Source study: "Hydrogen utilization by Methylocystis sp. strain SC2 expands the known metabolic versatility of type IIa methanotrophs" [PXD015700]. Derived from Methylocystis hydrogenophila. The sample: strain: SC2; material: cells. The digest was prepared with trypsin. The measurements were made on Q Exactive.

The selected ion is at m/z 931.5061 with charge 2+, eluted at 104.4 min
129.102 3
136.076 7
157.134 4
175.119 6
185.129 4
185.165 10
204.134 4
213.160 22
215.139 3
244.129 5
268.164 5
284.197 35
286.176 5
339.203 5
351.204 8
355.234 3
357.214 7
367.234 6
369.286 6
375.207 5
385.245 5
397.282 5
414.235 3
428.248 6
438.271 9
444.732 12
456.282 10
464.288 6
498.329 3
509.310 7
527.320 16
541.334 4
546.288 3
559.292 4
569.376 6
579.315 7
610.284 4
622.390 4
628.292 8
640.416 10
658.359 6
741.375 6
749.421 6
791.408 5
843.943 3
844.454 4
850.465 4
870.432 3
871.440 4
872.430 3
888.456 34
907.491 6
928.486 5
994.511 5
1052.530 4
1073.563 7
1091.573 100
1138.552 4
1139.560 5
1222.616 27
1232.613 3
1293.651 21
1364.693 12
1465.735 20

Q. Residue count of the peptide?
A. 19 amino acid residues.

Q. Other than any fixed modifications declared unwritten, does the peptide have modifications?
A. No.

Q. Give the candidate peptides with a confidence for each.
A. IVAITAAMPSGTGLDIFGK, 99%

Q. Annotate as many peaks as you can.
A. 1091.57 y11, 284.20 b3, 1222.62 y12, 213.16 b2, 1293.65 y13, 1465.74 y15, 1364.69 y14, 185.17 a2, 351.20 y3, 1073.56 y11-18, 357.21 internal-AITA, 579.32 y5, 464.29 y4, 369.29 a4, 749.42 y7, 907.49 y9, 994.51 y10, 268.16 internal-AIT-18, 244.13 internal-TAA, 286.18 internal-AIT, 385.25 internal-VAIT, 397.28 b4, 185.13 internal-AI, 204.13 y2, 622.39 b7-18, 157.13 internal-AI-28, 850.47 y8, 215.14 internal-IT, 546.29 y11^2+, 129.10 y1-18, 498.33 b5

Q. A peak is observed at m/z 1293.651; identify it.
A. m/z 1293.651, ion y13, the last 13 residues (AMPSGTGLDIFGK), charge 1+.